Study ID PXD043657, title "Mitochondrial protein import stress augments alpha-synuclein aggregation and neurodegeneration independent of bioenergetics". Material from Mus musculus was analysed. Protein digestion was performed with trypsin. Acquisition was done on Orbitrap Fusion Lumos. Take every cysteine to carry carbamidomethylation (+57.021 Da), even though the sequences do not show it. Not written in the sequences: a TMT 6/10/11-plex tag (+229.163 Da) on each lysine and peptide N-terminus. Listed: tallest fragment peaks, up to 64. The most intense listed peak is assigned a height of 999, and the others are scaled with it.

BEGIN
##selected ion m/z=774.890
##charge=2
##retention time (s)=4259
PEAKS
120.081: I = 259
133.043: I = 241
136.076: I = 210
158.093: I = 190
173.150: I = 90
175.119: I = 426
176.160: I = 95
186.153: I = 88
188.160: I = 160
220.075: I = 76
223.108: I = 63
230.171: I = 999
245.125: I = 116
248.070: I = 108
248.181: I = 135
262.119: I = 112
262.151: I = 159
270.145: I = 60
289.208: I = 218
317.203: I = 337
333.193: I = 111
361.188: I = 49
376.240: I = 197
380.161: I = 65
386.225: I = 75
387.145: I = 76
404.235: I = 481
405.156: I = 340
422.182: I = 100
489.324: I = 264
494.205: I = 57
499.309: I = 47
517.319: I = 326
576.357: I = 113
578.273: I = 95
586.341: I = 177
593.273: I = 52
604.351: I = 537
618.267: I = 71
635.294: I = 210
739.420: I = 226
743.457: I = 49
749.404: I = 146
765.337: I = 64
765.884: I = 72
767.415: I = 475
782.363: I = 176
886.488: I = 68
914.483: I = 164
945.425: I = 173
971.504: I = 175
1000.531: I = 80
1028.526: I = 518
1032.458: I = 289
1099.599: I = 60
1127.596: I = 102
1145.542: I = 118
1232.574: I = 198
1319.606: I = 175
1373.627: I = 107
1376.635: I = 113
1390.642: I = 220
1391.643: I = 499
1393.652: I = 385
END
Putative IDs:
- SSLSYFGGVCSR | 0.99
Elemental formula: C64[13C]4H106N17[15N]O21S; Theoretical neutral mass: 1547.7605 Da; Explained intensity: 79%; Cleavages seen: 11 of 11; Protein: Disintegrin and metalloproteinase domain-containing protein 23 (Adam23, Q9R1V7); Location: 396-407; Neutral mass: 1547.765 Da
Labelled peaks:
120.081  immonium F
133.043  immonium C(cam)
136.076  immonium Y
158.093  y1-NH3
175.119  y1
220.075  internal CS-CO
230.171  tag ion
245.125  y2-NH3
248.070  internal CS
262.119  internal FGG
262.151  y2
289.208  a1
317.203  b1
361.188  internal FGGV
376.240  a2
386.225  b2-H2O
404.235  b2
405.156  y3-NH3
422.182  y3
489.324  a3
499.309  b3-H2O
517.319  b3
576.357  a4
578.273  y5
586.341  b4-H2O
604.351  b4
618.267  y6-NH3
635.294  y6
739.420  a5
749.404  b5-H2O
765.337  y7-NH3
765.884  parent-H2O²⁺
767.415  b5
782.363  y7
886.488  a6
914.483  b6
945.425  y8
971.504  b7
1000.531  a8
1028.526  b8
1032.458  y9
1099.599  a9
1127.596  b9
1145.542  y10
1232.574  y11